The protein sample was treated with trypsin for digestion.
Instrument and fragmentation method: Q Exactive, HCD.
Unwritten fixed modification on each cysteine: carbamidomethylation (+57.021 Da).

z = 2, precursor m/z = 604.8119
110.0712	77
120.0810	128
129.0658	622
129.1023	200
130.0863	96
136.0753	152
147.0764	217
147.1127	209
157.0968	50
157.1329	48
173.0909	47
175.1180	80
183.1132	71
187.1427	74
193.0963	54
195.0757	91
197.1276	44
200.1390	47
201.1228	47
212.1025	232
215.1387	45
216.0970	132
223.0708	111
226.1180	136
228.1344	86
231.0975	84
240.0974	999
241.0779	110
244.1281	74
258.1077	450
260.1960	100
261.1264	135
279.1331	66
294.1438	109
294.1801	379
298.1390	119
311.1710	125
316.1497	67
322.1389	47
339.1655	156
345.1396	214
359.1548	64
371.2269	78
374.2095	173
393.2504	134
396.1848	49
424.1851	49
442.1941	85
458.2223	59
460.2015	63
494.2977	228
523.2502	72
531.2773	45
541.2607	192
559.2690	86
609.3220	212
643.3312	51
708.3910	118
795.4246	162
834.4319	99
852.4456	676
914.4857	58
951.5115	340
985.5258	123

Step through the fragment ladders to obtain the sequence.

Charge 2+ and m/z 604.8119 put the neutral mass of the precursor at 1207.609 Da.

Reading the y ions from the C-terminus, with water plus a proton (19.018) as the start:
y1 147.1127: +128.0949 = K
y2 294.1801: +147.0674 = F
y3 393.2504: +99.0703 = V
y4 494.2977: +101.0473 = T
y5 609.3220: +115.0243 = D
y6 708.3910: +99.0690 = V
y7 795.4246: +87.0336 = S
y8 852.4456: +57.0210 = G
y9 951.5115: +99.0659 = V
Beyond the last y ion, up to the whole peptide (MH+): 257.11 = a gap that could be A + W, or E + Q

So far the sequence reads <gap 257.11>VGSVDTVFK, with masses in place of the unread parts.

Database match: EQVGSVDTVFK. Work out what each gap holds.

The gap of 257.11 is EQ, calculated 257.101.
Its calculated mass is 1207.608 Da, and the precursor gives 1207.609.

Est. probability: 0.99
Labelled peaks: 240.10: b2-H2O; 852.45: y8; 258.11: b2; 294.18: y2; 951.51: y9; 494.30: y4; 609.32: y5; 147.11: y1; 129.10: y1-H2O; 795.42: y7; 339.17: b3-H2O; 226.12: internal VGS-H2O; 393.25: y3; 120.08: imm(F); 298.14: internal VDT-H2O; 708.39: y6; 241.08: b2-NH3; 834.43: y8-H2O; 130.09: y1-NH3; 228.13: internal QV; 244.13: internal VGS; 183.11: internal TV-H2O; 316.15: internal VDT; 359.15: internal GSVD; 157.10: internal VG; 396.18: b4-H2O; 201.12: internal TV; 200.14: internal QV-CO